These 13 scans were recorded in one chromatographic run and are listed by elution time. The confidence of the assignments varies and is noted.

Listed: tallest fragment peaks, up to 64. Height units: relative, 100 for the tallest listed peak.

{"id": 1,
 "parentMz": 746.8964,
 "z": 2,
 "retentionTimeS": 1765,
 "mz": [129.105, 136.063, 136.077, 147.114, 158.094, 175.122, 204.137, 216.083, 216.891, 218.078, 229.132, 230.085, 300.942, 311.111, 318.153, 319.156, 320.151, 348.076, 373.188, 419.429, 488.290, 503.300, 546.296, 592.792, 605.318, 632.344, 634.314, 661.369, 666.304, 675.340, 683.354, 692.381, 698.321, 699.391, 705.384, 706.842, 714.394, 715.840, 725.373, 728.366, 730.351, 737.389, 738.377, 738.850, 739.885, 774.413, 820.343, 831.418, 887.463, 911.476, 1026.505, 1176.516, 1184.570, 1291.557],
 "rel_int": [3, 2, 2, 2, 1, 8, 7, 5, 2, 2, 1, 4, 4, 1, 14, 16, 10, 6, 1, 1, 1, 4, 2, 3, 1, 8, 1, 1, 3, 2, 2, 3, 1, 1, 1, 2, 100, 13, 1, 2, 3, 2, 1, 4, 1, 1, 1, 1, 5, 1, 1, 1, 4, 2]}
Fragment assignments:
175.122	y1
503.300	y5
661.369	y7
887.463	y9
605.318	b5
831.418	b7
158.094	y1-NH3
229.132	y2-NH3
714.394	prec-CH4SO²⁺
737.389	prec-H2O²⁺
Likeliest peptide: SM[Oxidation]TLRPEGTASVAR picked at isotope +1 (likely, 75%)

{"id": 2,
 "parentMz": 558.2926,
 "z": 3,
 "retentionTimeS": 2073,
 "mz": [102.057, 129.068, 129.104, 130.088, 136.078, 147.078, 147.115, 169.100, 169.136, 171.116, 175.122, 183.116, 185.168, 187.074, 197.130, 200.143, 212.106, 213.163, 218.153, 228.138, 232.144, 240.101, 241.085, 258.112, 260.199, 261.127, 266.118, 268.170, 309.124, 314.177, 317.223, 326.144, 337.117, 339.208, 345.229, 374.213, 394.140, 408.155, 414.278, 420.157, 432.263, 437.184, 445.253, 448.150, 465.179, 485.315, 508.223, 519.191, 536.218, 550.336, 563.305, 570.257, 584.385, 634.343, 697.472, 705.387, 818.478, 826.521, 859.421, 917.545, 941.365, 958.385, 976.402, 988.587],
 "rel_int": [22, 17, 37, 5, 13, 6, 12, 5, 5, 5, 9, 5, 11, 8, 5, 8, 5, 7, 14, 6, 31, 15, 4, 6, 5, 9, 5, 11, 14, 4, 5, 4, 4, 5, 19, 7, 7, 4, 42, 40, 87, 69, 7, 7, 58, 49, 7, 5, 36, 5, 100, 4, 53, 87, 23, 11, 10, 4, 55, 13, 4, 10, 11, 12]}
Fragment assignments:
147.115	y1
218.153	y2
317.223	y3
414.278	y4
485.315	y5
584.385	y6
697.472	y7
826.521	y8
976.402	b9
129.104	y1-H2O
130.088	y1-NH3
200.143	y2-H2O
570.257	b5-H2O
958.385	b9-H2O
102.057	a1
268.170	int. VAP
339.208	int. APVA
Likeliest peptide: EDKTNSN[Deamidated]GEIVAPVAK (likely, 80%)

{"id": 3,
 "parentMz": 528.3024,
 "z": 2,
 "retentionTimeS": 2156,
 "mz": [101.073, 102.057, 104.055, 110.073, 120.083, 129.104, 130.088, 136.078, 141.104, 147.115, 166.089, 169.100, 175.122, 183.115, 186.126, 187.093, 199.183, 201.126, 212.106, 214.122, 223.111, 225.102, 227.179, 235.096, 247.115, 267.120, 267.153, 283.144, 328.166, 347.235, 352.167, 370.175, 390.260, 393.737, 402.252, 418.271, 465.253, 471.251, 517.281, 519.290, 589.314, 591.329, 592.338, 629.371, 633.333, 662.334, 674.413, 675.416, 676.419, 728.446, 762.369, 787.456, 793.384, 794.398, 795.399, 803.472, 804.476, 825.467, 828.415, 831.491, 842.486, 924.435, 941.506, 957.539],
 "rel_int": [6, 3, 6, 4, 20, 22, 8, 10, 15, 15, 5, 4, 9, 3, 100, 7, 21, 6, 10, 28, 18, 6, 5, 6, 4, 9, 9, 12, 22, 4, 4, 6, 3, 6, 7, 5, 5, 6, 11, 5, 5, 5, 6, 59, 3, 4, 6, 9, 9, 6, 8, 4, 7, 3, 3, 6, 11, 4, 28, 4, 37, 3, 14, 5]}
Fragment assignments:
147.115	y1
347.235	y3
418.271	y4
629.371	y6
728.446	y7
842.486	y8
214.122	b2
328.166	b3
129.104	y1-H2O
130.088	y1-NH3
825.467	y8-NH3
186.126	a2
183.115	int. SI-H2O
201.126	int. SI
212.106	int. PN
283.144	int. PNA
370.175	int. PNAS
Likeliest peptide: [Carbamidomethyl]-GVNVPNASIK (likely, 65%)

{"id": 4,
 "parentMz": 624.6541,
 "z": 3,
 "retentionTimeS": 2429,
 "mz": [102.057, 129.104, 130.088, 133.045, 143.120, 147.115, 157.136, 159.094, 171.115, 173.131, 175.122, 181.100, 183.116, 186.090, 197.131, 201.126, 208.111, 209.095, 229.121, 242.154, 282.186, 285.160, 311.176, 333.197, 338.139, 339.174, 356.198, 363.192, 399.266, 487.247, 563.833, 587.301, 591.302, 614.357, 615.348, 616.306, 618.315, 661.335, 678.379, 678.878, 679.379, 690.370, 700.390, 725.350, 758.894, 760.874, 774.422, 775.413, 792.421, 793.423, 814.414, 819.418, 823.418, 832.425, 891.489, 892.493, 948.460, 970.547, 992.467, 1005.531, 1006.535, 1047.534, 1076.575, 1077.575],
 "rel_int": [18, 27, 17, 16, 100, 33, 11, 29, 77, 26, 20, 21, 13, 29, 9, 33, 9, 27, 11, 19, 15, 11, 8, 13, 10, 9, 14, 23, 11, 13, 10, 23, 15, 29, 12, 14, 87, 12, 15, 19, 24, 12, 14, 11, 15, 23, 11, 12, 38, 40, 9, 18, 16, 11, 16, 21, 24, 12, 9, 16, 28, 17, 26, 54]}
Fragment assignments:
147.115	y1
333.197	y2
661.335	y5
774.422	y6
970.547	y8
563.833	y9²⁺
614.357	y10²⁺
678.878	y11²⁺
758.894	y12²⁺
823.418	y13²⁺
129.104	y1-H2O
130.088	y1-NH3
814.414	y13-H2O²⁺
208.111	b2-H2O
209.095	b2-NH3
338.139	b3-NH3
725.350	b12-H2O²⁺
760.874	b13-H2O²⁺
618.315	prec-H2O³⁺
102.057	immonium E
133.045	immonium C(cam)
159.094	immonium W
679.379	y11²⁺ isotope
Likeliest peptide: QPEC[Carbamidomethyl]ETRPVIEQAWK picked at isotope +1 (near certain, 99%)
Theoretical neutral mass: 1869.9043 Da; Bond coverage: 10 of 14; Residues the ladder does not order: Q1-P2, P8-V9, E11-A13

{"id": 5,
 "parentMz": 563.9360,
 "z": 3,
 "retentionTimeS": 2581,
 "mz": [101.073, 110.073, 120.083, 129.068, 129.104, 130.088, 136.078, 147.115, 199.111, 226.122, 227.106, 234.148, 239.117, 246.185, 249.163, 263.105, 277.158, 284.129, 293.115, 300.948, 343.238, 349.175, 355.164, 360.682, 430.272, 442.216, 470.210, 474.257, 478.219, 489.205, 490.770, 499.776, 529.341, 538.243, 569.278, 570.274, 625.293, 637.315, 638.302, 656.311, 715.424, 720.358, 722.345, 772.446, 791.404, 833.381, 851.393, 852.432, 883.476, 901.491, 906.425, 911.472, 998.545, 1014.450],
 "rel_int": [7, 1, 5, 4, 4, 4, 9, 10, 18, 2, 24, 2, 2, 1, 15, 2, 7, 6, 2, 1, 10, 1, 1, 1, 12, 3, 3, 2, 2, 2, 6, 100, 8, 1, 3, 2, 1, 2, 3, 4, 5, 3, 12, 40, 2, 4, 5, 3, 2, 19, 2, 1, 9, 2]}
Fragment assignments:
474.257	y4
720.358	y6
360.682	y6²⁺
791.404	y7
906.425	y8
239.117	b2
538.243	b5
637.315	b6
101.073	immonium Q
110.073	immonium H
120.083	immonium F
136.078	immonium Y
Likeliest peptide: THNQGVFDAYT[Dehydrated]PAMR (toss-up, 40%)

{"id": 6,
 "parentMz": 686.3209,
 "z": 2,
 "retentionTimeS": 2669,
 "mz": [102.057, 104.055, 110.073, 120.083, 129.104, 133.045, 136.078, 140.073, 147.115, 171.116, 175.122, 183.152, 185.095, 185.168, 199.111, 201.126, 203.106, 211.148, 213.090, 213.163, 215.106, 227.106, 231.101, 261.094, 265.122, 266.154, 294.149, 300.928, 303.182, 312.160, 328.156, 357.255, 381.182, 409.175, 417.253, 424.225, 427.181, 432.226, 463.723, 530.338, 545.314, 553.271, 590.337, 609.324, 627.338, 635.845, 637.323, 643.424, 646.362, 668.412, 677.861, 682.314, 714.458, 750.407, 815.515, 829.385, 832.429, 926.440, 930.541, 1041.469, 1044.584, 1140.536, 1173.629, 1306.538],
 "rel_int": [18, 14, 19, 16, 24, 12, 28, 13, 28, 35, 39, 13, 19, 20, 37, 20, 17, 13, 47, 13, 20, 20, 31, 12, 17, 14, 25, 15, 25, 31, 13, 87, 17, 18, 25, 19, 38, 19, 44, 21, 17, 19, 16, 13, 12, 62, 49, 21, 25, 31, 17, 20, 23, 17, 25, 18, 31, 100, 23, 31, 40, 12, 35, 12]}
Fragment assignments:
147.115	y1
424.225	y4
553.271	y5
682.314	y6
829.385	y7
926.440	y8
463.723	y8²⁺
1041.469	y9
1140.536	y10
231.101	b2
129.104	y1-H2O
213.090	b2-H2O
312.160	b3-H2O
102.057	a1
203.106	a2
120.083	immonium F
136.078	immonium Y
Likeliest peptide: ETVDPFEEGGYK picked at isotope +1 (near certain, 99%)
Theoretical neutral mass: 1369.6038 Da; Bond coverage: 8 of 11; Residues the ladder does not order: E1-T2, G9-Y11

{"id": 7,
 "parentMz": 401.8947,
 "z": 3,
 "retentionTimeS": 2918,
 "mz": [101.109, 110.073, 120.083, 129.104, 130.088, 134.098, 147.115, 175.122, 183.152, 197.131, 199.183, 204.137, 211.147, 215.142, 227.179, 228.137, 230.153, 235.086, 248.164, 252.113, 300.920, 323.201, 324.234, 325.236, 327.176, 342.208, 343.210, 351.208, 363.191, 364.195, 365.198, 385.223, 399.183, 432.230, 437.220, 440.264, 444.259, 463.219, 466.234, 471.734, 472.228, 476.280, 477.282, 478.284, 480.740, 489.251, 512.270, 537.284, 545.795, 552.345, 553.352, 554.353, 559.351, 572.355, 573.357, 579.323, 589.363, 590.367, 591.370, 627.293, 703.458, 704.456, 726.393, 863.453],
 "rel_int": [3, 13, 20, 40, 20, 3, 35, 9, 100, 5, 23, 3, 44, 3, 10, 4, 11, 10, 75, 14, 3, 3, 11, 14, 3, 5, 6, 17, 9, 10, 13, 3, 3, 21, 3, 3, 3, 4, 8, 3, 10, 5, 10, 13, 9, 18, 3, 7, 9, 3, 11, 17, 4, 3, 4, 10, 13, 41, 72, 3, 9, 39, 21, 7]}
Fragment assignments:
147.115	y1
351.208	y3
466.234	y4
579.323	y5
726.393	y6
863.453	y7
432.230	y7²⁺
489.251	y8²⁺
545.795	y9²⁺
227.179	b2
478.284	b4
129.104	y1-H2O
130.088	y1-NH3
480.740	y8-NH3²⁺
537.284	y9-NH3²⁺
199.183	a2
365.198	int. INH
399.183	int. NHF
512.270	int. INHF
101.109	immonium K
110.073	immonium H
120.083	immonium F
Likeliest peptide: IINHFLDGFK (near certain, 99%)
Theoretical neutral mass: 1202.6448 Da; Error: +14.5 ppm; Bond coverage: 8 of 9; Specificity: one end was not made by the enzyme; Residues the ladder does not order: G8-F9

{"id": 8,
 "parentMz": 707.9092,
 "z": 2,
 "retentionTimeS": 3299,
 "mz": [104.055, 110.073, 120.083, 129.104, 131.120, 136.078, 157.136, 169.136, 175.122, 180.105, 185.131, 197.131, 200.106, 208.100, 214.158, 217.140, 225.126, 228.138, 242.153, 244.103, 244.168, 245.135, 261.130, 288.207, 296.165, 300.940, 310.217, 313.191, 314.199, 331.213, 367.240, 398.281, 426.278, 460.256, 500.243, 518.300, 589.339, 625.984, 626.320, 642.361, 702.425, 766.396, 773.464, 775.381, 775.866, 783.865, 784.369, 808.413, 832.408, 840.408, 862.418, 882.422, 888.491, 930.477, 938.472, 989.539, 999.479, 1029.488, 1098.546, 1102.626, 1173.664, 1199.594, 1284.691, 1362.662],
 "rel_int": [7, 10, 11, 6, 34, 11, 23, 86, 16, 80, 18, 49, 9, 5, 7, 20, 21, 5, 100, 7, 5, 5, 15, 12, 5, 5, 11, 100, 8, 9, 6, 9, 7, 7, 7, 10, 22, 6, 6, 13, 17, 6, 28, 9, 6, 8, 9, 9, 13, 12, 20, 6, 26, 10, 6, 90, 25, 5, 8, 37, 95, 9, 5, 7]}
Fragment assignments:
175.122	y1
288.207	y2
518.300	y4
589.339	y5
702.425	y6
773.464	y7
888.491	y8
989.539	y9
1102.626	y10
1173.664	y11
242.153	b2
313.191	b3
426.278	b4
1284.691	y12-NH3
642.361	y12-H2O²⁺
225.126	b2-NH3
296.165	b3-NH3
214.158	a2
398.281	a4
157.136	int. AI-CO
185.131	int. AI
200.106	int. QA
Likeliest peptide: IQAITDALATELR (near certain, 99%)
Theoretical neutral mass: 1413.7827 Da; Error: +14.9 ppm; Bond coverage: 10 of 12; Specificity: one end was not made by the enzyme; Residues the ladder does not order: I1-Q2, T10-E11

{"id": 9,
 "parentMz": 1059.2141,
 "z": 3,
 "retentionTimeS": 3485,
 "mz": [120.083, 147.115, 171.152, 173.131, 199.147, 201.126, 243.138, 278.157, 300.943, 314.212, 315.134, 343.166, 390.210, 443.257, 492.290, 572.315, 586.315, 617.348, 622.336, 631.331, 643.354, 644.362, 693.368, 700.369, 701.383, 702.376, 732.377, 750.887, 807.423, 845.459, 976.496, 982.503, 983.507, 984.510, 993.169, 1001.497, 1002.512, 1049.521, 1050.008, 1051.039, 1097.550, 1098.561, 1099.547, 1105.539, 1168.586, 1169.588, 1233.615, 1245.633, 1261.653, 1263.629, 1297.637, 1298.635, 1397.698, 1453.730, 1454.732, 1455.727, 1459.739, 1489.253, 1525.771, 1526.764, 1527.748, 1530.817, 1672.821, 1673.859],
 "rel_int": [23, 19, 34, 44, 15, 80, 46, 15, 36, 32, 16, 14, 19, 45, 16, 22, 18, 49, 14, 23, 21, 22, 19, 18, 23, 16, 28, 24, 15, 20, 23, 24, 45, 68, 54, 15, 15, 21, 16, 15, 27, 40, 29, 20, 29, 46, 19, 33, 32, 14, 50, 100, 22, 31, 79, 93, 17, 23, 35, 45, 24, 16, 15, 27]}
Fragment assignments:
617.348	y6
732.377	y7
845.459	y8
976.496	y9
1105.539	y10
1233.615	y11
1489.253	y26²⁺
993.169	y26³⁺
199.147	b2
1459.739	y13-H2O
314.212	b6-H2O²⁺
171.152	a2
Likeliest peptide: VVPIVHNRPIEDVN[Deamidated]DIMQEMIDGTINGR (long shot, 35%); alternatively VVPIVHN[Deamidated]RPIEDVNDIMQEMIDGTINGR (long shot, 15%)
The doubt is over which residue is modified.

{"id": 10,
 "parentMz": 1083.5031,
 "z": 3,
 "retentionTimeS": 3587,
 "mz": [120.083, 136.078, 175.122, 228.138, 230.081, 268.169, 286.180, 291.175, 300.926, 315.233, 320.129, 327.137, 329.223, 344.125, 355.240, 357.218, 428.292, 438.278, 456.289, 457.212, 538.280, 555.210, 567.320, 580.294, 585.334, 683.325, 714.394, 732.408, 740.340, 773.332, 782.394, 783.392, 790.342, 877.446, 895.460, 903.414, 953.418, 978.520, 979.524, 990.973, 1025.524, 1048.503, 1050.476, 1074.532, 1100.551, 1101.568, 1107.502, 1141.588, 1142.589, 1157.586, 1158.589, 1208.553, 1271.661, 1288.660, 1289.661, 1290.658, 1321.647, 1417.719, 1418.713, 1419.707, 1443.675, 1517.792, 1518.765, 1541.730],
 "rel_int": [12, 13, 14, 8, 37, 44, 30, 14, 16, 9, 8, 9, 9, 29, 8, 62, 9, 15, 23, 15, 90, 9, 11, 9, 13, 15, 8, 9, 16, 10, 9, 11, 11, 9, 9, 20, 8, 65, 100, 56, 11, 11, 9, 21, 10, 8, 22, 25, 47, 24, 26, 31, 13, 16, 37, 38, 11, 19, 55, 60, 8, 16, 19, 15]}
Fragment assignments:
175.122	y1
538.280	y4
740.340	y6
903.414	y7
1050.476	y8
1107.502	y9
1208.553	y10
1321.647	y11
1541.730	y13
990.973	y17²⁺
230.081	b2
344.125	b3
457.212	b4
790.342	b7
953.418	b8
555.210	b5-NH3
327.137	int. PNN[Deamidated]
120.083	immonium F
136.078	immonium Y
Likeliest peptide: DNNLDFAYISNPNN[Deamidated]IGYITGFYSDPHER picked at isotope +1 (toss-up, 45%); alternatively DNNLDFAYISNPN[Deamidated]NIGYITGFYSDPHER picked at isotope +1 (toss-up, 45%)

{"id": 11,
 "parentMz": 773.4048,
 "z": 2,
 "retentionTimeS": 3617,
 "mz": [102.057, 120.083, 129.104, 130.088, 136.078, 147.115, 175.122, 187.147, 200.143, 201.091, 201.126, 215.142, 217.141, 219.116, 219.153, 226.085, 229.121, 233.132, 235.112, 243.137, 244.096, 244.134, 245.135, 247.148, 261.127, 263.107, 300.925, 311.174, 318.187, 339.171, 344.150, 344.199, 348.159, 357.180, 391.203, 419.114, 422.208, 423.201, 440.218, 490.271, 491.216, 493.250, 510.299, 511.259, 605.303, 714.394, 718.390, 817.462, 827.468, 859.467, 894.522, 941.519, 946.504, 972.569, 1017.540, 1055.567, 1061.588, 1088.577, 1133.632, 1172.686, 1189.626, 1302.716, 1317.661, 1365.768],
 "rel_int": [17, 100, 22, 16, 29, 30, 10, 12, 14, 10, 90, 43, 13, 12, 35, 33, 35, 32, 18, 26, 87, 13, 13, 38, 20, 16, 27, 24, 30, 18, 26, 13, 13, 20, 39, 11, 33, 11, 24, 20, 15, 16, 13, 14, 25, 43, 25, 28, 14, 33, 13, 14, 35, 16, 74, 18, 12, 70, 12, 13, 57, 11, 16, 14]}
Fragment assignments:
147.115	y1
244.134	y2
391.203	y3
490.271	y4
605.303	y5
718.390	y6
817.462	y7
946.504	y8
1017.540	y9
1088.577	y10
1189.626	y11
1302.716	y12
244.096	b2
357.180	b3
129.104	y1-H2O
130.088	y1-NH3
226.085	b2-H2O
339.171	b3-H2O
440.218	b4-H2O
511.259	b5-H2O
102.057	a1
187.147	int. LT-CO
201.091	int. AE
201.126	int. EV-CO
215.142	int. LT
219.153	int. VF-CO
229.121	int. EV
247.148	int. VF
120.083	immonium F
Likeliest peptide: ENLTAAEVIDVFN[Ammonia-loss]K (likely, 75%)

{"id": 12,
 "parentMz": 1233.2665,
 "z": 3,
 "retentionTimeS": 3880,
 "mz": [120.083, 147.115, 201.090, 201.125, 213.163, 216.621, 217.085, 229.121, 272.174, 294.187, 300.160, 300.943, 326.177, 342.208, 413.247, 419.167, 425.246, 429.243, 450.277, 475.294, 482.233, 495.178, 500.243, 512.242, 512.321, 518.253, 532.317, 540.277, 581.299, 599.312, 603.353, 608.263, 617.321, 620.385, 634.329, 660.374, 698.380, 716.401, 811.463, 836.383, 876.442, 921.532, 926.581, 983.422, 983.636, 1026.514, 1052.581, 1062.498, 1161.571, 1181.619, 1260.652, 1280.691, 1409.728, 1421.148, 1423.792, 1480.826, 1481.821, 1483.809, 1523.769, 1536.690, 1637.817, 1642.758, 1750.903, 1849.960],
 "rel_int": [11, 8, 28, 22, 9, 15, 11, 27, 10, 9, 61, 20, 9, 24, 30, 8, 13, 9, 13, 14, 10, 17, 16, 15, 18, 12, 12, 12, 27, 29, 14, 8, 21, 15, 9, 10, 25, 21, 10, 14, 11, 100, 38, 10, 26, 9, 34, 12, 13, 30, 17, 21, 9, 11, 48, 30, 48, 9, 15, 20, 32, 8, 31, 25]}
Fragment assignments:
147.115	y1
634.329	y6
1421.148	y25²⁺
1536.690	y27²⁺
1642.758	y29²⁺
201.090	b2
300.160	b3
413.247	b4
512.321	b5
120.083	immonium F
Likeliest peptide: AEVIVIC[Carbamidomethyl]ASAEEEIAELDEDDKQ[Deamidated]DFLEAMGVEK picked at isotope +1 (likely, 75%)

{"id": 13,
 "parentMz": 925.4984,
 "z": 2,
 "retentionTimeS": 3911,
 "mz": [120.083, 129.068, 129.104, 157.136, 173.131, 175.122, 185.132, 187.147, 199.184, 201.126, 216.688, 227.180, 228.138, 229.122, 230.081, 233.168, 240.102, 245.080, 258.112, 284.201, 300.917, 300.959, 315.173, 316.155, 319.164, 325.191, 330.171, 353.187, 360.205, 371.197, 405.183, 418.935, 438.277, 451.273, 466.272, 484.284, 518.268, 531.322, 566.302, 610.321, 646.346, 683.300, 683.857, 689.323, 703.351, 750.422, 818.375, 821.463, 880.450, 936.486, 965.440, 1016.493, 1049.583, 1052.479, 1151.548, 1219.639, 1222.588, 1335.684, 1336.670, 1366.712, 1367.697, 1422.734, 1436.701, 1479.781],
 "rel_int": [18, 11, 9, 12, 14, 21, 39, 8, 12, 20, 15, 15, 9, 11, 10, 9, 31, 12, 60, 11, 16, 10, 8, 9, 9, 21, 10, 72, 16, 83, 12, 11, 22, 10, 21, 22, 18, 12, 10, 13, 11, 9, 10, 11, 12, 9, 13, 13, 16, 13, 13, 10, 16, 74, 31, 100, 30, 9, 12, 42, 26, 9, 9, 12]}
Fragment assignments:
319.164	y2
531.322	y4
646.346	y5
880.450	y7
1219.639	y10
610.321	y10²⁺
1366.712	y11
683.857	y11²⁺
1479.781	y12
258.112	b2
371.197	b3
484.284	b4
129.104	y1-H2O
240.102	b2-H2O
353.187	b3-H2O
466.272	b4-H2O
173.131	int. IS-CO
199.184	int. LI-CO
201.126	int. IS
227.180	int. LI
229.122	int. DL
330.171	int. EIS
689.323	int. PEISFD
120.083	immonium F
Likeliest peptide: EQLIFPEISFDLVD[Carbamidomethyl]K (likely, 75%)

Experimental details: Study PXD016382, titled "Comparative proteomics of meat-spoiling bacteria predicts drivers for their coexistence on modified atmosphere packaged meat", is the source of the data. Proteolysis: trypsin. Data were collected with HCD fragmentation on Q Exactive HF-X.